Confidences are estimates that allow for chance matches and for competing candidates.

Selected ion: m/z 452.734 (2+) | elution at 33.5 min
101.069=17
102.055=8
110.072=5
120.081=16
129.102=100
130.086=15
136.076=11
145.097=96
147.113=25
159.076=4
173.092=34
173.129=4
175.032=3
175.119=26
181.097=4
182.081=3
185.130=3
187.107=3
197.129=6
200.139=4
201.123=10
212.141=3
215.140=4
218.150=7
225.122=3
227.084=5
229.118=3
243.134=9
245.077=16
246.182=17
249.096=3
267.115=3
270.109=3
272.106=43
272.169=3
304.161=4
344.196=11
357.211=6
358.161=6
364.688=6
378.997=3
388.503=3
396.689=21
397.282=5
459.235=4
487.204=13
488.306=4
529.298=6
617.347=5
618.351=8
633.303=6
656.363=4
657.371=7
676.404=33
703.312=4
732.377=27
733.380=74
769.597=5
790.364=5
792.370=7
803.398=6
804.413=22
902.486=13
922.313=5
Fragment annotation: 147.113 y1 +K | 246.182 y2 +V | 488.306 y4 +IE | 617.347 y5 +E | 732.377 y6 +D | 173.092 b2 +TA | 129.102 y1-H2O | 130.086 y1-NH3 | 357.211 y3-H2O | 270.109 b3-H2O | 145.097 a2 | 358.161 internal-DEI | 487.204 internal-DEIE | 102.055 immonium E
Best candidate: TADEIEVK
How sure: confident
Mods: none; Calculated mass: 903.4549 Da; Cleavages seen: 5 of 7; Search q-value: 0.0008; Protein: Male fertility factor kl5 (kl-5, Q5LJN5); Species: Drosophila melanogaster; Measured neutral mass: 903.453 Da; Stretches of unproven order: T1-A2, I5-E6

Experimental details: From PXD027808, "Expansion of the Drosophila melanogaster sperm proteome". The sample material stems from Drosophila melanogaster. The sample: strain: w1118; material: sperm from seminal vesicles; time: 7 days old; medium: cornmeal medium. Digestion protease: trypsin. Measurements were performed with Q Exactive as the instrument.